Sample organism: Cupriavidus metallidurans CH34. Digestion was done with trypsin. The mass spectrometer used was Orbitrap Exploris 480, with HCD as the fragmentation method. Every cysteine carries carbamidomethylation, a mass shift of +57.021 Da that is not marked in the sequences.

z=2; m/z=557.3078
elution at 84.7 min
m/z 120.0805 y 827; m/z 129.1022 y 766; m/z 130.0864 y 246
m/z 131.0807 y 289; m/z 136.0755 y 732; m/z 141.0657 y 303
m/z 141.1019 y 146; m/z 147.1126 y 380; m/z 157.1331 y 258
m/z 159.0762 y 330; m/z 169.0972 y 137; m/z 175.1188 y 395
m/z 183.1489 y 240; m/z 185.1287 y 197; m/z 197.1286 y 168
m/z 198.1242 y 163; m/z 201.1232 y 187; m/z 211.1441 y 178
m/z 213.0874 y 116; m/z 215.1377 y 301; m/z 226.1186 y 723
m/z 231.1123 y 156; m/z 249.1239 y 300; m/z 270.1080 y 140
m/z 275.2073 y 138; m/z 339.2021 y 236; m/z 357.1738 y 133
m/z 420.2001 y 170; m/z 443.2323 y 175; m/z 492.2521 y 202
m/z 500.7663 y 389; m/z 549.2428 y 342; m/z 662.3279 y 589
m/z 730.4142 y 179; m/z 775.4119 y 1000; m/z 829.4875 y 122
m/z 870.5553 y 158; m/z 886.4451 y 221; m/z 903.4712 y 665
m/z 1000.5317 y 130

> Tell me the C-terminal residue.
Arginine (R)

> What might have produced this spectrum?
LPQLLENMR [high]

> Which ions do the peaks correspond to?
775.4119: y6
903.4712: y7
662.3279: y5
175.1188: y1
500.7663: y8++
549.2428: y4
183.1489: a2
339.2021: b3
886.4451: y7-NH3
492.2521: y8-NH3++
211.1441: b2
443.2323: y7-H2O++
420.2001: y3
357.1738: internal LEN
1000.5317: y8

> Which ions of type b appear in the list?
b2 and b3.

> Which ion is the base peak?
At m/z 775.4119 the ion is y6, which denotes the last 6 residues (LLENMR), charge 1+.

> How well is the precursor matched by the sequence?
The calculated m/z equals 557.3079; accordingly, the error equals -0.2 ppm.

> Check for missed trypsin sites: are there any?
Zero.